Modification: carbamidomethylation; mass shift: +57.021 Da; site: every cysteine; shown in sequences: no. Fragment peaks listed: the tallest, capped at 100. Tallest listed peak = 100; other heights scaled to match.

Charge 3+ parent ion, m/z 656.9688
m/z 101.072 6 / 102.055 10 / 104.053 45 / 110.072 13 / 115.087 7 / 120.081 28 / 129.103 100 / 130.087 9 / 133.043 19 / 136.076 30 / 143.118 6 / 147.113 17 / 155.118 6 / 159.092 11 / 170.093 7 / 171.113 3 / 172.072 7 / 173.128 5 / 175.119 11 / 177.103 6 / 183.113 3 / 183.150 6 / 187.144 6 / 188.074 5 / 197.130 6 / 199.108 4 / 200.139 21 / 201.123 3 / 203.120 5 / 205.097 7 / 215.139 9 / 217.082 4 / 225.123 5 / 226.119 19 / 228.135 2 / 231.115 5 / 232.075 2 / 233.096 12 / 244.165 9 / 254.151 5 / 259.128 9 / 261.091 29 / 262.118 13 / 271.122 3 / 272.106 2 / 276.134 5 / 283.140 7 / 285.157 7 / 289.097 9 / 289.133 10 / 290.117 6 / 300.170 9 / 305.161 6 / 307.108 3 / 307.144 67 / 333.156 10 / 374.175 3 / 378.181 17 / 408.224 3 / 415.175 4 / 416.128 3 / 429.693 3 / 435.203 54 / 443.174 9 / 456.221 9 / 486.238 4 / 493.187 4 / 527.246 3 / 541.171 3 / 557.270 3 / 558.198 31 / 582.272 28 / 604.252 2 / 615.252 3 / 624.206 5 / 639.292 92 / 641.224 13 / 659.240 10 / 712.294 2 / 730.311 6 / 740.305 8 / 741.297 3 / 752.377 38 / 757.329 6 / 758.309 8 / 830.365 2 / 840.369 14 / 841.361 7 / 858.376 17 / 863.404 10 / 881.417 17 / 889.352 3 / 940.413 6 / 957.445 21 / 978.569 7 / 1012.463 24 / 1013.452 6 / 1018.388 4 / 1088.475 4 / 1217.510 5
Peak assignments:
147.113 → y(1)
307.144 → y(2)
378.181 → y(3)
435.203 → y(4)
582.272 → y(5)
639.292 → y(6)
752.377 → y(7)
881.417 → y(8)
1012.463 → y(9)
200.139 → b(2)
757.329 → b(7)
858.376 → b(8)
429.693 → b(8)^2+
957.445 → b(9)
1088.475 → b(10)
129.103 → y(1)-H2O
130.087 → y(1)-NH3
289.133 → y(2)-H2O
290.117 → y(2)-NH3
863.404 → y(8)-H2O
183.113 → b(2)-NH3
408.224 → b(4)-NH3
740.305 → b(7)-NH3
840.369 → b(8)-H2O
841.361 → b(8)-NH3
940.413 → b(9)-NH3
143.118 → int LG-CO
171.113 → int LG
173.128 → int TV-CO
177.103 → int GF-CO
201.123 → int TV
203.120 → int VM-CO
205.097 → int GF
217.082 → int DT
226.119 → int PQ
231.115 → int VM
232.075 → int AC
233.096 → int ME-CO
261.091 → int ME
262.118 → int GFG
276.134 → int FGA
283.140 → int PQG
289.097 → int GAC
333.156 → int GFGA
374.175 → int MEL
443.174 → int PQGC
558.198 → int PQGCD
101.072 → Imm-Q
102.055 → Imm-E
104.053 → Imm-M
120.081 → Imm-F
133.043 → Imm-C(cam)
ID: AKPQGCDTVMELGFGACK
How sure: 0.99
Elemental formula: C82H133N23O27S3 | Theoretical neutral mass: 1967.8903 Da | Precursor mass error: -2.9 ppm | Share of listed intensity explained: 75% | Bonds covered: 12 of 17 | Protein match: ATP phosphoribosyltransferase (his-2, Q7SDF1) | Residues: 109-126 | Species: Neurospora crassa

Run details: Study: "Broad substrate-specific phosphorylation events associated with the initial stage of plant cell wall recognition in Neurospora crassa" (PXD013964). This one is from Neurospora crassa. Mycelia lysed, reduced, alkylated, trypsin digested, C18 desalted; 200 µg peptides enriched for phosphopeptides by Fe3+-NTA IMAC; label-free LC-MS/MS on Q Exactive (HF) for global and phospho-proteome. The sample: strain: FGSC 2489; genotype: wild type; medium: Vogel's salts, pre-grown on 2% sucrose; treatment: D-galacturonic acid + L-rhamnose; dose: 1 mM each; time: 2 minute. Digestion enzyme: trypsin.